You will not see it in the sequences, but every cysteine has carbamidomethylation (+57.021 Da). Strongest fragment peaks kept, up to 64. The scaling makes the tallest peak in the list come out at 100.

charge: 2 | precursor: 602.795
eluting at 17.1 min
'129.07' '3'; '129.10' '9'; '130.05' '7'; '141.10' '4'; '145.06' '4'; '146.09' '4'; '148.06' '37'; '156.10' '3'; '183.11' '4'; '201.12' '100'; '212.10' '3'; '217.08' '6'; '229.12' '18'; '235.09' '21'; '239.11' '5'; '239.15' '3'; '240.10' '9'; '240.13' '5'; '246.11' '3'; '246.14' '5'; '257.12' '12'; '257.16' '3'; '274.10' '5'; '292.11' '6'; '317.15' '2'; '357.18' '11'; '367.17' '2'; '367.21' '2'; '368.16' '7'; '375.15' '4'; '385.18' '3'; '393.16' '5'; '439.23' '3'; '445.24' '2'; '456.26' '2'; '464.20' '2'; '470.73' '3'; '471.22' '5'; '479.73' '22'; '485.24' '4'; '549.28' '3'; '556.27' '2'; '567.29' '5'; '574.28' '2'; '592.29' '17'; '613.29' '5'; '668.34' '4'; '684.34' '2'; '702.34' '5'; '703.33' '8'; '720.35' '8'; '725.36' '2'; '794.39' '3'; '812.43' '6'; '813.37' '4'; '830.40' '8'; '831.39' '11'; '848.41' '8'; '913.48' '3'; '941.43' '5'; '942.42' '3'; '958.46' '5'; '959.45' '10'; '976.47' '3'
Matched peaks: 130.05 is y1-H2O, 145.06 is int GS, 148.06 is y1, 201.12 is a2, 217.08 is y2-H2O, 229.12 is b2, 235.09 is y2, 246.11 is int TGS, 257.12 is int QQ, 257.16 is int QK, 274.10 is y3-H2O, 292.11 is y3, 317.15 is int ATGS, 357.18 is b3, 375.15 is y4-H2O, 385.18 is int QQQ, 393.16 is y4, 456.26 is int QQKA, 464.20 is y5, 479.73 is y9-H2O(2+), 485.24 is b4, 574.28 is y6-H2O, 592.29 is y6, 613.29 is b5, 702.34 is y7-H2O, 703.33 is y7-NH3, 720.35 is y7, 812.43 is b7, 830.40 is y8-H2O, 831.39 is y8-NH3, 848.41 is y8, 913.48 is b8, 958.46 is y9-H2O, 959.45 is y9-NH3, 976.47 is y9
Likeliest peptide: DIQQQKATGSE (99%)
Theoretical neutral mass: 1203.5731 Da; Share of listed intensity explained: 77%; Backbone bonds with an ion: 9 of 10; Source protein: Desmoplakin (DSP, P15924); Location: 1429-1439; Neutral mass: 1203.575 Da; Order taken from the database: D1-I2

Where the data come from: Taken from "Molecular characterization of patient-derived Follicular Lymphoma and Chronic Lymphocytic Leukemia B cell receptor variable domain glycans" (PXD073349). Sample: Homo sapiens. The study characterises N-glycans occupying variable domain glycosylation sites of B cell receptors from patient-derived follicular lymphoma tumours, with chronic lymphocytic leukemia B cell clones as comparators. Immunoglobulins (IgG and IgM BCRs) were separated on gels and bands were digested and analysed by glycopeptide LC-MS; molecular dynamics relates glycan processing to site accessibility. Experimental condition: material: B cell receptor immunoglobulin (gel band); isotype: IgM. Proteolysis was carried out with Glu-C. The instrument used was Orbitrap Exploris 480.